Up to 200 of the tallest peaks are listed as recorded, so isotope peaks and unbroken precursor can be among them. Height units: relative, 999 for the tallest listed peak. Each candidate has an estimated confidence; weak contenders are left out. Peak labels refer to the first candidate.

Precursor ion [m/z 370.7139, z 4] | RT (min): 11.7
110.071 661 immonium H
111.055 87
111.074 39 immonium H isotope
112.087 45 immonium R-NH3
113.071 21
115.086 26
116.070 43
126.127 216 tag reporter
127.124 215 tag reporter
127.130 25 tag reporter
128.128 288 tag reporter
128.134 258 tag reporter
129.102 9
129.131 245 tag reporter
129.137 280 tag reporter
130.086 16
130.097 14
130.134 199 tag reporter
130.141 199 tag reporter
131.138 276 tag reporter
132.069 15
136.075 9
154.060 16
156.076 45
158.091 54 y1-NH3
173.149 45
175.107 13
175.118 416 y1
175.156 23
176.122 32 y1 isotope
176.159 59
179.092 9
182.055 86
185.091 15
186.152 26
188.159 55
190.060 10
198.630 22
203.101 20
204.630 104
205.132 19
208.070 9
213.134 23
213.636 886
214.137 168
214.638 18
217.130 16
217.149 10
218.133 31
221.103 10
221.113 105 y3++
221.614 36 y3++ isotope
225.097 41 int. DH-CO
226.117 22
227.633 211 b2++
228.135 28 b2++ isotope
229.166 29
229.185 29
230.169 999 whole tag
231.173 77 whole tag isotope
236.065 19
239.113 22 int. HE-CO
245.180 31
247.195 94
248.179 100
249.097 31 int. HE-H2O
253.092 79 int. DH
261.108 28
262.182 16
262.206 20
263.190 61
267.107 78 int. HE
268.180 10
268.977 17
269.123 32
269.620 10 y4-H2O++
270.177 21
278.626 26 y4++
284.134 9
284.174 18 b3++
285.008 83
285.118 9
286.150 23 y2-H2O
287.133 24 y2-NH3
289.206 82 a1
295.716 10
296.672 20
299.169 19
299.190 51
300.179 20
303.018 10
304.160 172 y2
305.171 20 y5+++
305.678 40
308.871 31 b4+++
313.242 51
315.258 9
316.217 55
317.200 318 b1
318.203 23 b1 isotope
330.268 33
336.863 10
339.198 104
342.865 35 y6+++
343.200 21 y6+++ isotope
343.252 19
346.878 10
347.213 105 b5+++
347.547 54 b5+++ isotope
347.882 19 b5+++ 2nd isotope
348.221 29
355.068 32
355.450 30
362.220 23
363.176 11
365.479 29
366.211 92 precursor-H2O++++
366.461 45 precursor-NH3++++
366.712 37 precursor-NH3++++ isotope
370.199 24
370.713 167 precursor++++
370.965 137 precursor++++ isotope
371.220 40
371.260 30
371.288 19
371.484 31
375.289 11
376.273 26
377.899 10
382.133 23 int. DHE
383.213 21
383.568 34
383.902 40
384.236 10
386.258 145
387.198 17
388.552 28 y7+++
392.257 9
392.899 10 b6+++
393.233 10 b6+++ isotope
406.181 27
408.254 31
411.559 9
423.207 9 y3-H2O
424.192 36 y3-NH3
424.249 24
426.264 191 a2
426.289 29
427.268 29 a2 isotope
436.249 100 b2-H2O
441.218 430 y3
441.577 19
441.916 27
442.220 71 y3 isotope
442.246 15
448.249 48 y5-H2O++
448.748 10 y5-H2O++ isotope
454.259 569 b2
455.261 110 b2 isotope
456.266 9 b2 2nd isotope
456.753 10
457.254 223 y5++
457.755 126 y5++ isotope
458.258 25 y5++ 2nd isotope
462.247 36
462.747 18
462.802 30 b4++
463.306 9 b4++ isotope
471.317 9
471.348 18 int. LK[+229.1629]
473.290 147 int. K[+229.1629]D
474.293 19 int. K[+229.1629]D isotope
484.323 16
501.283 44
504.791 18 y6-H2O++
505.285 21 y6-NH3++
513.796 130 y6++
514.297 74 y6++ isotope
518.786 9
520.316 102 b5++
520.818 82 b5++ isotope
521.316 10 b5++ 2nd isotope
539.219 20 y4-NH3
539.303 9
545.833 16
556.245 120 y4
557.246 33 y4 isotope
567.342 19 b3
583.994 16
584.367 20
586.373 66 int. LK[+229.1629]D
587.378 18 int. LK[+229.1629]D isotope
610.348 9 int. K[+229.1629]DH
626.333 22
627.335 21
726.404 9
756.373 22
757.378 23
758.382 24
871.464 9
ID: [+229.1629]-SHLK[+229.1629]DHER - 0.99
Theoretical neutral mass: 1478.8360 Da; Precursor mass error: -6.4 ppm; Explained intensity: 70%; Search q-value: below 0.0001; From protein: Zinc finger and BTB domain-containing protein 14 (Zbtb14, Q08376); Species: Mus musculus; Measured neutral mass: 1478.826 Da

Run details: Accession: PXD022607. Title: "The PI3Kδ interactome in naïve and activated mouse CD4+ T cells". The sample is from Mus musculus. The protease here was trypsin. MS2 spectra: HCD, acquired on Q Exactive Plus.